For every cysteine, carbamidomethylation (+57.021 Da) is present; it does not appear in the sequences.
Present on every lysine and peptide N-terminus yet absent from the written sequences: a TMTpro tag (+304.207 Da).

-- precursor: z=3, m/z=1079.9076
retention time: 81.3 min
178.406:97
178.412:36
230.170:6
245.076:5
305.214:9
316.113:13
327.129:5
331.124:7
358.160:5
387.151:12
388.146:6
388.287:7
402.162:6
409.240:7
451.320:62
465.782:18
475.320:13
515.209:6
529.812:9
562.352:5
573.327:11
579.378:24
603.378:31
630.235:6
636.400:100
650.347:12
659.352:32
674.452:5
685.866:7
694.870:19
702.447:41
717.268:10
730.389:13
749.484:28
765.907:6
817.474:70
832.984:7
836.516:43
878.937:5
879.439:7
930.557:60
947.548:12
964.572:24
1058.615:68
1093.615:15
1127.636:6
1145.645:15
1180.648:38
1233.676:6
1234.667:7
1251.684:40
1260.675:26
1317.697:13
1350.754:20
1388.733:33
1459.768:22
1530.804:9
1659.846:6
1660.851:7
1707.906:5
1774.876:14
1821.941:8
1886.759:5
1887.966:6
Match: GLQVDLQSDGAAAEDIVASEQSLGQK
Match confidence: 99%
Alternatives: none in contention
Modifications: only the fixed ones
Chemical formula: C125[13C]14H231N33[15N]4O50
Calculated mass: 3236.7022 Da
Precursor mass error: -0.4 ppm
Explained intensity: 73%
Backbone bonds with an ion: 24 of 25
Species: Homo sapiens
Measured neutral mass: 3236.701 Da
Peaks accounted for:
451.320 y1
579.378 y2
636.400 y3
749.484 y4
836.516 y5
964.572 y6
1093.615 y7
1180.648 y8
1251.684 y9
1350.754 y10
1707.906 y13
475.320 b2
603.378 b3
702.447 b4
817.474 b5
930.557 b6
1058.615 b7
1145.645 b8
1260.675 b9
1317.697 b10
1388.733 b11
1459.768 b12
1530.804 b13
1659.846 b14
1774.876 b15
1887.966 b16
562.352 y2-NH3
947.548 y6-NH3
1233.676 y9-H2O
1234.667 y9-NH3
1127.636 b8-H2O
674.452 a4
245.076 internal ED
316.113 internal AED
331.124 internal QSD
358.160 internal EDI
387.151 internal AAED
388.146 internal QSDG
305.214 cleaved tag
1660.851 b14 isotope

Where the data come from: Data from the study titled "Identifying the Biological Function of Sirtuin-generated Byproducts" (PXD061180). The sample comes from Homo sapiens. Experimental condition: strain: HCT116; material: cell lysate; extract: soluble fraction after 48-58 °C heat gradient; multiplexed treatments: water control, O-acetyl-ADP-ribose, ADP-ribose, nicotinamide, NAD, AMP (1 mM each). The protein sample was treated with trypsin for digestion. Note that the data were acquired on Orbitrap Fusion Lumos with HCD fragmentation.